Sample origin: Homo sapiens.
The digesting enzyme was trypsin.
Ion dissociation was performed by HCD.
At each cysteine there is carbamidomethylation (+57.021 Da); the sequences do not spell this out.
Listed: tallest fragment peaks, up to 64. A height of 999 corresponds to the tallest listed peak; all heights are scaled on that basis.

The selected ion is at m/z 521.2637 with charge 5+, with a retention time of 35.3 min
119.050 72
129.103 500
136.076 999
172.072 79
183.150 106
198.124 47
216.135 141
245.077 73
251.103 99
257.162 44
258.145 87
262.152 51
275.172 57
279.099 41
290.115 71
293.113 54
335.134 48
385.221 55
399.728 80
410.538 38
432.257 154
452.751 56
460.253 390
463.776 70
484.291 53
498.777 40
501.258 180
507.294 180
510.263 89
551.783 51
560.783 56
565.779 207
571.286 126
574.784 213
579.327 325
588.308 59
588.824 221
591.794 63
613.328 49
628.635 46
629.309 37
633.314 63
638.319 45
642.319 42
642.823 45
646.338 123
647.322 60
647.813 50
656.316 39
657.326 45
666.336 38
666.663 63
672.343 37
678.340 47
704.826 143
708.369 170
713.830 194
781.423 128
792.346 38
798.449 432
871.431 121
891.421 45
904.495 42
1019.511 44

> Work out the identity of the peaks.
y2 +QK	275.172
y4 +GQ	460.253
y5 +Q	588.308
y7 +PI	798.449
y7(2+)	399.728
y8(2+) +K	463.776
y9(2+) +S	507.294
y10(2+) +Y	588.824
y11(2+) +D	646.338
b2 +ED	245.077
b7	904.495
b7(2+)	452.751
b8 +D	1019.511
b8(2+)	510.263
b9(2+) +E	574.784
b10(2+) +Y	656.316
b11(2+) +D	713.830
y1-H2O	129.103
y2-H2O	257.162
y2-NH3	258.145
y3-H2O	385.221
y5-NH3	571.286
y7-NH3	781.423
y9-NH3(2+)	498.777
b8-H2O(2+)	501.258
b9-H2O(2+)	565.779
b11-H2O(2+)	704.826
SK-H2O internal	198.124
SK internal	216.135
YS internal	251.103
DY internal	279.099
EY internal	293.113
VRID internal	484.291
imm(Y)	136.076

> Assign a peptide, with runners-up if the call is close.
* EDYKVRIDEYDYSKPIQGQQK, 99%

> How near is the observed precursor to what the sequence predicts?
From the calculated m/z, 521.2615, an error of +4.2 ppm follows.

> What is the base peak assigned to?
The ion imm(Y) accounts for m/z 136.076: the immonium ion of tyrosine.

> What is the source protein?
Succinate dehydrogenase [ubiquinone] flavoprotein subunit, mitochondrial (SDHA, P31040), residues 595 to 615.

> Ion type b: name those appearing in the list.
b2, b7, b8, b9, b10 and b11.